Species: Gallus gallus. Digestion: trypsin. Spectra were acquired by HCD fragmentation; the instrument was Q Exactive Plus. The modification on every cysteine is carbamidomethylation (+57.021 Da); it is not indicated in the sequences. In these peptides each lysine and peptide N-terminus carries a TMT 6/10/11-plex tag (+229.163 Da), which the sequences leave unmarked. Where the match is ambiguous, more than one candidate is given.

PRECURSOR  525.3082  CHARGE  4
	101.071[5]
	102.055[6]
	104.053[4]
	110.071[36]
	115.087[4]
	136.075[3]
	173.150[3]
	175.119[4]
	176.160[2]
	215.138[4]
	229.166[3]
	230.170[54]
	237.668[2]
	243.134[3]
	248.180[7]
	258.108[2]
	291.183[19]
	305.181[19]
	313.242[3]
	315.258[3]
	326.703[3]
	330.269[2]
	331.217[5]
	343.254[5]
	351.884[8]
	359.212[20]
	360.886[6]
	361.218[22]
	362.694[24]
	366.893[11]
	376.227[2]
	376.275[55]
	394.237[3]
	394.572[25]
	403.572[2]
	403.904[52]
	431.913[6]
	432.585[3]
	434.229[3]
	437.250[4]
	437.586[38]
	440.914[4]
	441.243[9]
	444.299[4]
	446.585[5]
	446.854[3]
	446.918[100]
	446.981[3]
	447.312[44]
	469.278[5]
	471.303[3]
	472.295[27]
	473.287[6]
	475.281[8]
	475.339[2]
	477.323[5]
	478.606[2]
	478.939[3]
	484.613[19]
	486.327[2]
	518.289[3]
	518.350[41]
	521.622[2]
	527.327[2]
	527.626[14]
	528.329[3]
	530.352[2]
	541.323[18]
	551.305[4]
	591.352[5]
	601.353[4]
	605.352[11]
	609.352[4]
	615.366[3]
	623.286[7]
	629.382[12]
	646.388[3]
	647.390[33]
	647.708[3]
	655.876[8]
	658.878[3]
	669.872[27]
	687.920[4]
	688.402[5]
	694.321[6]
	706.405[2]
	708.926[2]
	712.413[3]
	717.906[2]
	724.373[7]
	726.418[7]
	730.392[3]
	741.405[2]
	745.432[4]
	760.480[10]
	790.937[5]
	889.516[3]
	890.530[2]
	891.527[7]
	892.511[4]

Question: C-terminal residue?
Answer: Residue: lysine (K).

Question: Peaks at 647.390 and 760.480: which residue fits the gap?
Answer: The difference is 113.090, which corresponds to leucine or isoleucine (L/I), residue mass 113.084.

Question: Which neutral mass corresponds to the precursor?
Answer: Mass (neutral) 2097.204 Da, computed as (m/z − 1.00728) × 4.

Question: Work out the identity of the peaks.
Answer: b_7^3+ (446.918); y_1 (376.275); whole tag (230.170); b_6^3+ (403.904); y_2 (447.312); y_3 (518.350); imm. H (110.071); y_4 (647.390); b_2 (472.295); b_7^2+ (669.872); b_4^2+ (362.694); b_5^3+ (361.218); b_1 (359.212); b_3^2+ (305.181); b_8^3+ (484.613); b_5^2+ (541.323); b_9^3+ (527.626); y_4-H2O (629.382); b_6^2+ (605.352); y_5 (760.480); b_8^2+ (726.418); imm. E (102.055); imm. Q (101.071); a_1 (331.217); b_9^2+ (790.937); b_3 (609.352); int(EL-CO) (215.138); y_9^2+ (745.432); int(DKQ) (601.353); a_2 (444.299); b_10^3+ (551.305); y_8^2+ (687.920); int(DKQE) (730.392); int(KQE) (615.366); int(EL) (243.134); y_6 (889.516); int(QE) (258.108); b_8-NH3^2+ (717.906); int(KQ) (486.327)

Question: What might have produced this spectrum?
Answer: {"EIHDKQELEAAK": "very high"}

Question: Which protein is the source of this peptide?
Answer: Ankyrin repeat and MYND domain-containing protein 2 (ANKMY2, F1NM13), residues 362 to 373.

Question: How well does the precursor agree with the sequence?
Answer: By calculation the m/z is 525.3082, which means an error of -0.1 ppm.